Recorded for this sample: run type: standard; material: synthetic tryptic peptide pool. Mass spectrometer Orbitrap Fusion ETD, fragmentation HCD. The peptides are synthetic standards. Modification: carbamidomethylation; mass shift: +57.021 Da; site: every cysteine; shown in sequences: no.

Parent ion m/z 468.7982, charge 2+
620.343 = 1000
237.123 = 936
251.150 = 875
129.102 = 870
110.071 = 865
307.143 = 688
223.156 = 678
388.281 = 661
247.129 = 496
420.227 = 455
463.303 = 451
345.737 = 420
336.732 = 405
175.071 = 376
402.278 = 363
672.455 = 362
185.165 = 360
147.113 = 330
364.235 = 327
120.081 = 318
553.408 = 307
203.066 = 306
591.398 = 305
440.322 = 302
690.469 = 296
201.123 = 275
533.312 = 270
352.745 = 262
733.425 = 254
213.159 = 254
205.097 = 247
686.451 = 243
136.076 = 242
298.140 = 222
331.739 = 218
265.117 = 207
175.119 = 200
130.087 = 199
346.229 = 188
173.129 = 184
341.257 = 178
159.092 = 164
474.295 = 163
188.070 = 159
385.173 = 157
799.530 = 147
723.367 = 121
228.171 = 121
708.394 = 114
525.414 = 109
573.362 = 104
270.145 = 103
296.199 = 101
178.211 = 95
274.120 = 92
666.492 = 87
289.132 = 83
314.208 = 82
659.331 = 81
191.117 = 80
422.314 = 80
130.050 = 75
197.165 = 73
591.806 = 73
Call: HLLVKVID (very strong, 99%)
Molecular formula: C44H77N11O11
Calculated mass: 935.5804 Da
Precursor error: +1.5 ppm
Backbone bonds with an ion: 7 of 7
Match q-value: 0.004
Measured neutral mass: 935.582 Da
Residues whose order the peaks leave open: none
Annotation:
247.129  y2
474.295  y4
573.362  y5
686.451  y6
799.530  y7
251.150  b2
364.235  b3
463.303  b4
591.398  b5
690.469  b6
345.737  b6 2+
402.278  b7 2+
672.455  b6-H2O
336.732  b6-H2O 2+
223.156  a2
341.257  internal LVK
440.322  internal LVKV
110.071  Imm-H